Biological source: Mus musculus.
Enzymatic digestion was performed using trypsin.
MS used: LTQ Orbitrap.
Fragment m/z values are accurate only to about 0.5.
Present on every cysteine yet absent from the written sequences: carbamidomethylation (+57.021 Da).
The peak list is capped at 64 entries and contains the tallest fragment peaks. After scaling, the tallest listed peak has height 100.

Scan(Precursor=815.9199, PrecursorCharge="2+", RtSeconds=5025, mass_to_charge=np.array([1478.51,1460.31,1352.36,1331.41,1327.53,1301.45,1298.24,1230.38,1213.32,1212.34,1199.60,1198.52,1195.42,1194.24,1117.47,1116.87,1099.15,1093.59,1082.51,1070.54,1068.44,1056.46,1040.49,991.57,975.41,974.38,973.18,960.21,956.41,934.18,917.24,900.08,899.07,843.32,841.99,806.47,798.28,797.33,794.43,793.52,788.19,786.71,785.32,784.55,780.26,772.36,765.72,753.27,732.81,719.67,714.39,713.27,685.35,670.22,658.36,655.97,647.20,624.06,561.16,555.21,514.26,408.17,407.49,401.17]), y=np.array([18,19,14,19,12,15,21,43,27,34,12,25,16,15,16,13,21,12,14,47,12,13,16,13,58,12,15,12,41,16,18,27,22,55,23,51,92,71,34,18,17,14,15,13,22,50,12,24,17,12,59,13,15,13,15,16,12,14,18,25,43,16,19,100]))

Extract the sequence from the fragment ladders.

For the precursor at m/z 815.9199 in charge state 2+, the neutral mass is 1629.825 Da.

Starting from water plus a proton (19.018), the y series reads from the C-terminus:
y ion 401.17: +382.15 = an open gap
y ion 514.26: +113.09 = L/I
y ion 714.39: +200.13 = a gap that may be A + E, or L/I + S, or T + V (this step gives no order)
y ion 843.32: +128.93 = E
y ion 956.41: +113.09 = L/I
y ion 1070.54: +114.13 = N
y ion 1198.52: +127.98 = K/Q
y ion 1327.53: +129.01 = E
Subtract the last y ion from the whole peptide (MH+): 303.30 = a gap that may be F + R, or M(+15.99) + R (this step gives no order)

b series, reading in from the N-terminus, initial value a proton (1.007):
b ion 561.16: +560.15 = an open gap
b ion 788.19: +227.03 = a gap that may be A + R, or K/Q + V, or L/I + N (this step gives no order)
b ion 917.24: +129.05 = E
b ion 1117.47: +200.23 = a gap that may be A + E, or L/I + S, or T + V (this step gives no order)
b ion 1230.38: +112.91 = L/I
b ion 1331.41: +101.03 = T
b ion 1478.51: +147.10 = F
Last b -> MH+ - H2O (whole peptide): 134.31 = an open gap

Partial sequence: [gap 303.30]E(K/Q)NLE[gap 200.23]LTF[gap 134.31]. Leu and Ile weigh the same, so both are written L.

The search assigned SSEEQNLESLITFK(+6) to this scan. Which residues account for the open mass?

SSE accounts for the 303.30 gap (calc. 303.107).
SL accounts for the 200.23 gap (calc. 200.116).
K(+6) accounts for the 134.31 gap (calc. 134.115).
Calculated mass 1629.819 Da; observed 1629.825 Da.

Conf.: firm, 99%
Fragment assignments: y3 at 401.17 | y6 at 714.39 | y7 at 843.32 | precursor-H2O++ at 806.47 | y13++ at 772.36 | y9 at 1070.54 | b11 at 1230.38 | y4 at 514.26 | y8 at 956.41 | b11-H2O at 1212.34 | b11-H2O 13C at 1213.32 | y10 at 1198.52 | b12 at 1331.41 | b5 at 561.16 | b8 at 917.24 | b13 at 1478.51 | b7 at 788.19 | b10 at 1117.47 | y11 at 1327.53 | y10 13C at 1199.60 | a6 at 647.20